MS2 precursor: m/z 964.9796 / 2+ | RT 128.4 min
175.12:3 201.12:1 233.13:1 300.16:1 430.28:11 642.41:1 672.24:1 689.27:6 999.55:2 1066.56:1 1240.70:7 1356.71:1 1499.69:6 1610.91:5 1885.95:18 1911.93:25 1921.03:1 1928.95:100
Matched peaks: {"175.12": "y1", "430.28": "y4", "999.55": "y10", "1240.70": "y12", "1610.91": "y15", "689.27": "b5", "1499.69": "b13", "672.24": "b5-NH3", "1928.95": "parent", "300.16": "internal LAD"}
Peptide call: (+43.01)-C(+57.02)DRVDQLAAQLADLAAR - very low, 35% / other - moderate, 65%

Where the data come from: Sample from Rattus norvegicus. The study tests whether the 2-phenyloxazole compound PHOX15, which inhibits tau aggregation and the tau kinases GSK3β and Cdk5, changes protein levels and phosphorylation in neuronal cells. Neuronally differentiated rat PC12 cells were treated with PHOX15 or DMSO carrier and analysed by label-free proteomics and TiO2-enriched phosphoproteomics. Digestion was done with trypsin. Mass spectrometer used: Q Exactive.